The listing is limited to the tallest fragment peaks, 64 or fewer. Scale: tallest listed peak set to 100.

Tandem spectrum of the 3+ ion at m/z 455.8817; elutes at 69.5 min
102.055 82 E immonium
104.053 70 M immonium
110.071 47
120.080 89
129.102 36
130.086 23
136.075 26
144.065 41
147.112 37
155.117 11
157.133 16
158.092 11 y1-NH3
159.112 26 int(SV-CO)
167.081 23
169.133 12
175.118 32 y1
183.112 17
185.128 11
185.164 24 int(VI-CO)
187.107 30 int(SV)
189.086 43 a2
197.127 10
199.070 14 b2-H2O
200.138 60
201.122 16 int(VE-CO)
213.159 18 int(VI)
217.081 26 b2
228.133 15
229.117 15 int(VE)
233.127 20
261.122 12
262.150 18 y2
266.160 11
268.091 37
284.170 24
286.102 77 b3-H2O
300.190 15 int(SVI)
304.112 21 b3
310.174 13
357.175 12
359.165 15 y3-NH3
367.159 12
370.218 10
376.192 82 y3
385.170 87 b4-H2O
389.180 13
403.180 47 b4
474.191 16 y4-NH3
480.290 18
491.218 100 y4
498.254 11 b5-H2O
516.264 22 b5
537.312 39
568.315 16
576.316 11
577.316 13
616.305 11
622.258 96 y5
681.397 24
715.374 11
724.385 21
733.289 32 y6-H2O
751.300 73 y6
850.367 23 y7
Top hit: DTSVIVEMDNSR (99%)
PTMs: none
Monoisotopic mass: 1364.6242 Da
Error: -0.7 ppm
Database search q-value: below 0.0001
Residues the ladder does not order: D1-T2

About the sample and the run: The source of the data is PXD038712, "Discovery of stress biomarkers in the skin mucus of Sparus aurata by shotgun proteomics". Sample from Sparus aurata. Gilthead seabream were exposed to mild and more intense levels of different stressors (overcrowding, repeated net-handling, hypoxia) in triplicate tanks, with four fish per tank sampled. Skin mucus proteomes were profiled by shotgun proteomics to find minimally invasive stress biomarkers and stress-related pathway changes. The sample: material: skin mucus; treatment: hypoxia. Protein digestion was performed with trypsin. The mass spectrometer was Q Exactive.